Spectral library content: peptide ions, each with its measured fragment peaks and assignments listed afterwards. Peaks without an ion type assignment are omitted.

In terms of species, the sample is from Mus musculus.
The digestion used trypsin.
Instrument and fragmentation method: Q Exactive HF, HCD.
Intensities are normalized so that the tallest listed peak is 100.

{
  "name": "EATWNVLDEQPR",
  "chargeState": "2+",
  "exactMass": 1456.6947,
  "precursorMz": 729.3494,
  "peaks": [[159.0910, 74.8, "immonium W"], [173.0918, 24.1, "a2"], [175.1185, 38.4, "y1"], [183.0758, 15.1, "b2-H2O"], [201.0865, 31.1, "b2"], [214.1172, 10.2, "internal NV"], [226.1179, 8.1, "internal QP"], [255.1449, 21.2, "y2-NH3"], [260.1393, 20.2, "internal TW-CO"], [272.1711, 35.4, "y2"], [284.1225, 16.7, "b3-H2O"], [288.1348, 22.3, "internal TW"], [301.1290, 18.1, "internal WN"], [400.2333, 21.0, "y3"], [402.1742, 11.7, "internal TWN"], [470.2012, 13.9, "b4-H2O"], [529.2720, 61.3, "y4"], [644.2975, 46.1, "y5"], [683.3092, 11.1, "b6-H2O"], [757.3809, 100.0, "y6"], [856.4500, 47.9, "y7"], [953.4579, 25.1, "y8-NH3"], [970.4911, 97.6, "y8"], [1156.5776, 26.8, "y9"]]
}
Est. probability: 0.99

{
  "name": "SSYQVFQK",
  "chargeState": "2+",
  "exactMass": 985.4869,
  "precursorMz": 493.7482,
  "peaks": [[120.0807, 35.9, "immonium F"], [129.1019, 23.3, "y1-H2O"], [130.0859, 12.2, "y1-NH3"], [136.0753, 100.0, "immonium Y"], [147.0759, 26.4, "a2"], [147.1123, 18.9, "y1"], [157.0606, 2.5, "b2-H2O"], [175.0708, 10.7, "b2"], [200.1389, 5.9, "internal QV-CO"], [223.1069, 17.7, "internal SY-CO"], [228.1339, 6.0, "internal QV"], [251.1012, 2.9, "internal SY"], [257.1591, 8.6, "y2-H2O"], [258.1432, 18.9, "y2-NH3"], [275.1701, 10.3, "y2"], [276.1328, 11.2, "internal FQ"], [292.1281, 24.7, "internal YQ"], [320.1230, 6.1, "b3-H2O"], [375.2021, 6.7, "internal QVF"], [391.1983, 8.1, "internal YQV"], [422.2383, 23.5, "y3"], [504.2852, 2.7, "y4-NH3"], [521.3071, 19.6, "y4"], [632.3388, 15.9, "y5-NH3"], [649.3673, 9.9, "y5"], [812.4204, 9.4, "y6"]]
}
Est. probability: 0.99

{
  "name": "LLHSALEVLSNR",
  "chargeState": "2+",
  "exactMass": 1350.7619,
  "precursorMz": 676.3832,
  "peaks": [[158.0916, 4.7, "y1-NH3"], [173.1272, 11.7, "internal LS-CO"], [175.1182, 24.1, "y1"], [197.1020, 5.1, "internal HS-CO"], [199.1800, 17.1, "a2"], [201.1225, 4.9, "internal LS"], [207.0863, 2.9, "internal HS-H2O"], [215.1381, 25.0, "internal LE-CO"], [225.0974, 32.7, "internal HS"], [243.1337, 11.7, "internal LE"], [251.1492, 16.5, "internal LH"], [278.1222, 3.0, "internal HSA-H2O"], [296.1339, 7.6, "internal HSA"], [346.2218, 12.0, "b3-H2O"], [364.2325, 47.0, "b3"], [376.1922, 7.4, "y3"], [409.2172, 5.7, "internal LHSA"], [451.2631, 7.3, "b4"], [489.2756, 13.2, "y4"], [504.2915, 5.7, "b5-H2O"], [522.2997, 8.0, "b5"], [554.2960, 28.1, "y10-H2O²⁺"], [563.3024, 42.5, "y10²⁺"], [588.3431, 19.0, "y5"], [717.3864, 24.4, "y6"], [830.4687, 29.3, "y7"], [901.5040, 48.0, "y8"], [970.5237, 6.6, "y9-H2O"], [971.5140, 4.7, "y9-NH3"], [988.5374, 100.0, "y9"], [1125.5953, 18.9, "y10"]]
}
Est. probability: 0.99

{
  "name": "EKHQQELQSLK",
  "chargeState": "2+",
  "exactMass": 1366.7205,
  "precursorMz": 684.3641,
  "peaks": [[129.1020, 100.0, "y1-H2O"], [130.0862, 36.0, "y1-NH3"], [147.1124, 62.6, "y1"], [240.1328, 32.8, "b2-H2O"], [258.1444, 8.5, "b2"], [260.1971, 21.0, "y2"], [347.2262, 29.2, "y3"], [377.1935, 18.7, "b3-H2O"], [395.2044, 6.3, "b3"], [458.2614, 7.0, "y4-NH3"], [475.2886, 8.2, "y4"], [505.2491, 4.9, "b4-H2O"], [523.2570, 5.1, "b4"], [555.7971, 65.5, "y9²⁺"], [588.3694, 12.1, "y5"], [619.8505, 7.5, "y10²⁺"], [675.3651, 23.8, "parent-H2O²⁺"], [828.4526, 6.6, "y7-NH3"], [845.4742, 21.2, "y7"], [956.4879, 39.0, "y8-NH3"], [973.5223, 26.5, "y8"], [1021.4951, 4.5, "b8"], [1110.6039, 16.2, "y9"]]
}
Est. probability: 0.99

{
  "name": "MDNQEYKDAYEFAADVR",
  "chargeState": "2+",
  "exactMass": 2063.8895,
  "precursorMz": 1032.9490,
  "peaks": [[120.0805, 17.2, "immonium F"], [136.0757, 11.6, "immonium Y"], [175.1185, 32.0, "y1"], [243.1085, 11.4, "internal NQ"], [247.0742, 5.3, "b2"], [258.1073, 9.2, "internal QE"], [274.1863, 100.0, "y2"], [361.1152, 10.1, "b3"], [372.1489, 4.3, "internal NQE"], [389.2157, 5.4, "y3"], [460.2486, 4.1, "y4"], [472.1530, 3.1, "b4-NH3"], [489.1771, 5.1, "b4"], [531.2899, 4.2, "y5"], [601.1888, 3.9, "b5-NH3"], [618.2200, 11.8, "b5"], [678.3544, 17.6, "y6"], [807.3968, 12.1, "y7"], [909.9128, 5.8, "y15²⁺"], [970.4658, 16.2, "y8"], [1024.4165, 4.8, "b8"], [1041.5032, 29.8, "y9"], [1156.5249, 45.4, "y10"], [1284.6152, 27.2, "y11"], [1447.6750, 27.4, "y12"], [1576.7090, 12.6, "y13"]]
}
Est. probability: 0.99